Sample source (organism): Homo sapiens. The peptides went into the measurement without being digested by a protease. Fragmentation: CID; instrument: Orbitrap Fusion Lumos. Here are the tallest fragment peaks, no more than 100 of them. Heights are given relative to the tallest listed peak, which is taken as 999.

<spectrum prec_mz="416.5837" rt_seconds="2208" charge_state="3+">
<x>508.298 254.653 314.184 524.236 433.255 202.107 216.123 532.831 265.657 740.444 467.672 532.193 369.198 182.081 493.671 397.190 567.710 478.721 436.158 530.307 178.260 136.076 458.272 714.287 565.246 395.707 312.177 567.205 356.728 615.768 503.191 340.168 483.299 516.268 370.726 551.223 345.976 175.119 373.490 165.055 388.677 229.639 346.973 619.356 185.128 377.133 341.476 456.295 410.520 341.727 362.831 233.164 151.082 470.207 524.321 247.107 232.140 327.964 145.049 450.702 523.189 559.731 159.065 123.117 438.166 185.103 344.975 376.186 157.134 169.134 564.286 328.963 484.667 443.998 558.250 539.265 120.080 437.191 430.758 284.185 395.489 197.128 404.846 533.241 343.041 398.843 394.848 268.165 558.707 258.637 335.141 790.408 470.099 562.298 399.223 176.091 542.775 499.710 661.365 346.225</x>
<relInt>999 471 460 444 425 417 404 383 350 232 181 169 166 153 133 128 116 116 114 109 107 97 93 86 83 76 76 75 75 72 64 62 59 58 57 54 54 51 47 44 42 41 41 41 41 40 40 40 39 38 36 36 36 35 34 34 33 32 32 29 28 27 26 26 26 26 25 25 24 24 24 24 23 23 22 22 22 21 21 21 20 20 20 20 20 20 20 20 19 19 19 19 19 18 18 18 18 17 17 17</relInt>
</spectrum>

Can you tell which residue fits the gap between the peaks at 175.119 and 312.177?
That is a gap of 137.058, so it matches histidine (H) (residue mass 137.059).

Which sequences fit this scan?
RYIPPIPVHR
Assignment confidence: 0.99

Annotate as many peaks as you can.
{"136.076": "imm Y", "175.119": "y1+", "254.653": "y4++", "265.657": "b4++", "312.177": "y2+", "314.184": "b5++", "370.726": "b6++", "433.255": "b3+", "508.298": "y4+", "530.307": "b4+", "740.444": "b6+"}
Further peaks fit a co-eluting peptide: RYLEVEPVSR, 3+, precursor 416.56. Ions: y4+ 458.272, b4+ 562.298, b5+ 661.365, b6+ 790.408